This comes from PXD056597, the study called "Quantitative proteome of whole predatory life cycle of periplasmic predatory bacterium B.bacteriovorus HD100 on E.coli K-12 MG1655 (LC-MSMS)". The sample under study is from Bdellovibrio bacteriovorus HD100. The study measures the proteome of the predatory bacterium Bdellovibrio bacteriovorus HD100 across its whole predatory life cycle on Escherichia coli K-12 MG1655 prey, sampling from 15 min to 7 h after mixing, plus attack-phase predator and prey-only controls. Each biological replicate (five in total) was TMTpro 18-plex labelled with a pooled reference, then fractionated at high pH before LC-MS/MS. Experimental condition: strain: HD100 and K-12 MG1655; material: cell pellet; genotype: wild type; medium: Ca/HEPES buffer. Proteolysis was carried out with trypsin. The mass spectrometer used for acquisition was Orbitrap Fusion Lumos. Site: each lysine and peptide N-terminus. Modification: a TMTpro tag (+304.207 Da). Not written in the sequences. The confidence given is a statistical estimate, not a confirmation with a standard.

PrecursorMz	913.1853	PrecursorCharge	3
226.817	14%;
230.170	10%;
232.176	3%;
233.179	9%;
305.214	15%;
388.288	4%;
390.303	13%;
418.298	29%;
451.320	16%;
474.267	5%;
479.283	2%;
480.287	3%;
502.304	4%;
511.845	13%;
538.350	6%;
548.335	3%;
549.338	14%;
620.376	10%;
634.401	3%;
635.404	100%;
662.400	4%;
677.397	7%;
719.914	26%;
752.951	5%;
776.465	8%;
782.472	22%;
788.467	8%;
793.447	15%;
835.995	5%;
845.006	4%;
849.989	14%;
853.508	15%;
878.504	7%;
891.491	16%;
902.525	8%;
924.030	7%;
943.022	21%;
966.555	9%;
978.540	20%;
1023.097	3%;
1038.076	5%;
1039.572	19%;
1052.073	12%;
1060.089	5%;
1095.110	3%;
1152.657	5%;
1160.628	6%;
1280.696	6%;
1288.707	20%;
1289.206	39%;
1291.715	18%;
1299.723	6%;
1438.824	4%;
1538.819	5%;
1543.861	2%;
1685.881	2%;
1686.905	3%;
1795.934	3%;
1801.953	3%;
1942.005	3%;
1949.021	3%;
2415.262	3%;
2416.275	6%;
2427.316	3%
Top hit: IMAGVDKDFLGEAFPSK
Conf.: near certain, 99%
Elemental formula: C107[13C]21H204N22[15N]6O34S
Precursor mass error: -0.1 ppm
Share of listed intensity explained: 65%
Source protein: Energy-dependent translational throttle protein EttA (ettA, Q6MNC7)
Order not shown by the fragments: none
Peaks accounted for: y3 at 635.404, b1 at 418.298, b8^2 at 719.914, y4 at 782.472, b12^2 at 943.022, b13^2 at 978.540, y7 at 1039.572, b6 at 891.491, y1 at 451.320, cleaved tag at 305.214, y5 at 853.508, b9^2 at 793.447, b2 at 549.338, b10^2 at 849.989, a1 at 390.303, b14^2 at 1052.073, b3 at 620.376, b5 at 776.465, y11^2 at 924.030, b4 at 677.397, b11^2 at 878.504, y9 at 1299.723, y16^2 at 1160.628, y2 at 538.350, y8 at 1152.657, b7^2 at 662.400, b8 at 1438.824, y15^2 at 1095.110, DK internal at 548.335